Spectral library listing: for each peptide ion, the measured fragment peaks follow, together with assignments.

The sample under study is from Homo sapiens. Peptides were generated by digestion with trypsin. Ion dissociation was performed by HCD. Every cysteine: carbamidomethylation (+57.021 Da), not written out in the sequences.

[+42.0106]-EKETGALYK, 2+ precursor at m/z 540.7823
102.05 8 imm(E)
110.07 7
126.05 7
126.09 7
129.10 52 y1-H2O
130.09 20 y1-NH3
136.08 38 imm(Y)
144.07 11 a1
147.11 45 y1
171.11 41
175.12 6
236.14 43
255.14 9
264.13 34
282.15 22 b2-H2O
283.13 6 b2-NH3
310.18 44 y2
359.16 9 internal ETGA
411.19 14 b3-H2O
423.26 12 y3
429.20 11 b3
455.25 12 y8++
472.24 8
476.26 14
497.28 12
512.24 6 b4-H2O
513.77 7
522.77 30
531.78 63 prec-H2O++
551.32 18 y5
622.29 7
640.29 21 b6-H2O
652.37 41 y6
658.30 12 b6
753.38 9 b7-H2O
763.39 11 y7-H2O
771.40 10 b7
781.41 100 y7
782.40 10
909.52 7 y8
Estimated confidence: almost certain

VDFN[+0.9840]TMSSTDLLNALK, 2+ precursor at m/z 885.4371
120.08 100 imm(F)
129.10 11 y1-H2O
130.09 10 y1-NH3
147.11 21 y1
169.10 15
175.12 14
187.11 22 a2
205.10 9 internal TM-CO
215.10 55 b2
217.08 20 internal N[+0.9840]T
228.13 13 internal LN
233.10 10 internal TM
235.11 23 internal DF-CO
260.20 16 y2
263.10 43 internal DF
288.20 9
331.23 15 y3
346.14 21 internal FN[+0.9840]T-H2O
362.17 10 b3
364.15 28 internal FN[+0.9840]T
378.13 21 internal DFN[+0.9840]
445.28 35 y4
461.17 19
477.20 17 b4
479.18 15 internal DFN[+0.9840]T
558.36 18 y5
560.24 12 b5-H2O
578.25 14 b5
632.34 17
671.45 17 y6
745.42 27
786.47 13 y7
799.50 11
887.52 21 y8
958.53 10
974.55 40 y9
1061.58 85 y10
1192.62 33 y11
1293.67 17 y12
1408.70 9 y13
Estimated confidence: almost certain

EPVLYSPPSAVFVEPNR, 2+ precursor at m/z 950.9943
168.07 10
169.10 6
175.12 10 y1
186.07 7
197.13 8 internal PV
204.09 26
244.16 6
274.09 37
280.17 19
292.10 12
308.16 11 b3-H2O
310.21 7 internal PVL
326.17 8 b3
366.14 10
386.21 18 y3
393.25 27
421.24 30 b4-H2O
439.26 12 b4
515.26 8 y4
584.31 8 b5-H2O
602.32 8 b5
606.82 37 y11++
671.34 8 b6-H2O
680.36 7
689.35 6 b6
761.40 11 y6
793.44 6
812.45 6
912.45 15
1072.55 7
1115.58 21 y10
1173.61 6
1212.64 100 y11
1299.67 61 y12
1462.73 33 y13
1463.73 33 y13 iso1
1540.87 38
1575.84 10 y14
1577.80 7
1743.94 18
Estimated confidence: almost certain

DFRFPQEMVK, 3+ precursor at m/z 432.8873
120.08 38 imm(F)
129.10 11 y1-H2O
130.09 13 y1-NH3
147.11 29 y1
175.09 8
217.10 6
226.12 8 internal PQ
235.11 100 a2
246.18 19 y2
263.10 12 b2
269.64 20
318.17 6
323.16 6 b5-H2O++
332.17 20 b5++
340.68 19
357.68 14 y6-NH3++
366.19 21 y6++
377.22 22 y3
387.68 9 b6-NH3++
396.20 10 b6++
415.53 8
419.21 31 b3
421.21 11
427.21 9 prec-NH3+++
451.25 6 internal FRF
488.26 15 y4-H2O
506.27 64 y4
509.27 29 y8-NH3++
517.78 85 y8++
531.24 7
538.28 7 a4
566.27 56 b4
582.80 6 y9-NH3++
591.31 12 y9++
596.31 6
617.30 29 y5-NH3
634.33 17 y5
696.34 6
731.38 14 y6
791.38 6 b6
Estimated confidence: almost certain